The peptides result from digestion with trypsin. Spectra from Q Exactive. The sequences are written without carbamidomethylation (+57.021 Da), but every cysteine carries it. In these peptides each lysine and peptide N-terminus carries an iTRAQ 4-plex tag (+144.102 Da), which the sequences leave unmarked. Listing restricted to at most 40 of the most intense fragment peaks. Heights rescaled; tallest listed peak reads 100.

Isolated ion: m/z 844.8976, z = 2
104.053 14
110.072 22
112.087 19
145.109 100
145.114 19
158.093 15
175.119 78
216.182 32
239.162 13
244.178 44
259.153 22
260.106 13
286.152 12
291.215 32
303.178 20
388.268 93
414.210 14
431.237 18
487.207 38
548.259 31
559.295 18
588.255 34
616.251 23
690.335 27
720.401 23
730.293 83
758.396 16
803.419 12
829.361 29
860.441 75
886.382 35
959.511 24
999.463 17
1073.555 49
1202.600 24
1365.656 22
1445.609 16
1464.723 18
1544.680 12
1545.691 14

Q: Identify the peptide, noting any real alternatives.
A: VY(+79.97)ENVGLMQQQR
Reliability: 99%

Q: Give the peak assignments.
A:
104.053 → immonium M
112.087 → immonium R-NH3
145.109 → intact tag
158.093 → y1-NH3
175.119 → y1
216.182 → a1
244.178 → b1
260.106 → int. MQ
286.152 → y2-NH3
303.178 → y2
414.210 → y3-NH3
431.237 → y3
487.207 → b2
559.295 → y4
588.255 → a3
616.251 → b3
690.335 → y5
730.293 → b4
803.419 → y6
829.361 → b5
860.441 → y7
886.382 → b6
959.511 → y8
999.463 → b7
1073.555 → y9
1202.600 → y10

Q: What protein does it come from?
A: Tyrosine-protein phosphatase non-receptor type 11 (Ptpn11, P35235), residues 579 to 590.

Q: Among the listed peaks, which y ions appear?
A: y1, y2, y3, y4, y5, y6, y7, y8, y9 and y10.